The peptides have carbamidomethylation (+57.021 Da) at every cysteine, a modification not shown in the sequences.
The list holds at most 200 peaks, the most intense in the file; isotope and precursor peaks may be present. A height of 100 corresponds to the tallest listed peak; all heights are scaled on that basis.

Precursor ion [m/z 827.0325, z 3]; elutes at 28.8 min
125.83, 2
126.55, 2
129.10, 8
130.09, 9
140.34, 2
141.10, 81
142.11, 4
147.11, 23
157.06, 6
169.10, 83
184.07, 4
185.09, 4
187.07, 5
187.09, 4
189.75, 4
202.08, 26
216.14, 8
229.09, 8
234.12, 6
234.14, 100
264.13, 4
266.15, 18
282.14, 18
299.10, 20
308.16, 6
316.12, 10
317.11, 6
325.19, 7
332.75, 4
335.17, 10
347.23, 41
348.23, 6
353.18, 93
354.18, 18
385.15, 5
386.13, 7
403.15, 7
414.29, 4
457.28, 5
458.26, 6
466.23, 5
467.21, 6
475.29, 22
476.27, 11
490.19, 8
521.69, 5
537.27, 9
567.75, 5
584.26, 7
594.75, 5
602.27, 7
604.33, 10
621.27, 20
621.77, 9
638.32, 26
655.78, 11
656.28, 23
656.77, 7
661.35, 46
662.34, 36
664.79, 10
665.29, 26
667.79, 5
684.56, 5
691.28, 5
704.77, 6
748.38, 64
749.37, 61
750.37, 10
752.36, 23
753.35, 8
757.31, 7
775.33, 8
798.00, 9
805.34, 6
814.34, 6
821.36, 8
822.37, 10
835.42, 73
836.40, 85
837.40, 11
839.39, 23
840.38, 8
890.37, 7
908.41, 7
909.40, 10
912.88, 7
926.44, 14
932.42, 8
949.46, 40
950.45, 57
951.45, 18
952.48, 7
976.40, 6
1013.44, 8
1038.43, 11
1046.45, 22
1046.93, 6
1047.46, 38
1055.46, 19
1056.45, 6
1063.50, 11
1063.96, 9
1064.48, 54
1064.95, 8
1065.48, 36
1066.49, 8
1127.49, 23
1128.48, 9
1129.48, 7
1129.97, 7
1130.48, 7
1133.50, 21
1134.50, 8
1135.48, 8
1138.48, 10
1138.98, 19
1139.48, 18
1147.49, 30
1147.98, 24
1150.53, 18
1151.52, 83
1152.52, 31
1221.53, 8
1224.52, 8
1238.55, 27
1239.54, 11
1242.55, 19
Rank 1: APPSPSTNSSSNNSSN(deam)NSSGEQLSK [medium, 80%]; or APPSPSTNSSSNNSSNN(deam)SSGEQLSK [very low, 20%]
Too few site-determining ions to place the modification firmly.
Protein match: RNA-binding motif, single-stranded-interacting protein 3 (RBMS3, Q6XE24) | Position in protein: 36-60 | Species: Homo sapiens | Observed mass: 2478.076 Da
Fragment annotation for the first candidate:
- 234.14: y2+
- 353.18: b4+
- 1151.52: y11+
- 169.10: b2+
- 141.10: a2+
- 835.42: y8+
- 748.38: y7+
- 1064.48: y10+
- 661.35: y6+
- 347.23: y3+
- 949.46: y9+
- 1047.46: y10-NH3+
- 1065.48: y10+ iso1
- 1152.52: y11+ iso1
- 1147.49: y23-NH3++
- 1238.55: y12+
- 638.32: b7+
- 202.08: int(NS)
- 1147.98: y23-NH3++ iso1
- 147.11: y1+
- 752.36: b8+
- 1127.49: b12+
- 839.39: b9+
- 475.29: y4+
- 1133.50: y11-H2O+
- 299.10: int(SN(deam)N-H2O)
- 1055.46: y21-NH3++
- 266.15: b3+
- 354.18: b4+ iso1
- 282.14: int(PPS)
- 1239.54: y12+ iso1
- 822.37: b9-NH3+
- 604.33: y5+
- 335.17: b4-H2O+
- 909.40: b10-NH3+
- 316.12: int(SNN)
- 537.27: b6+
- 130.09: y1-NH3+
- 1063.96: y21++
- 932.42: y9-NH3+
- 129.10: y1-H2O+
- 216.14: y2-H2O+
- 1013.44: b11+
- 821.36: precursor-NH3+++
- 229.09: int(NN)
- 1221.53: y12-NH3+
- 1134.50: y11-H2O+ iso1
- 1224.52: b13-NH3+
- 403.15: int(SSNN)
- 908.41: b10-H2O+
- 912.88: y18-NH3++
- 325.19: a4+
- 458.26: y4-NH3+
- 317.11: int(SN(deam)N)
- 348.23: y3+ iso1
- 667.79: y13-H2O++
- 567.75: y11-NH3++
- 457.28: y4-H2O+
- 466.23: y9-H2O++
- 187.07: int(GE)
- 264.13: int(PPS-H2O)
- 185.09: int(PS)
- 184.07: int(NS-H2O)
- 142.11: a2+ iso1

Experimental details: Origin (species): Homo sapiens. These are HCD spectra.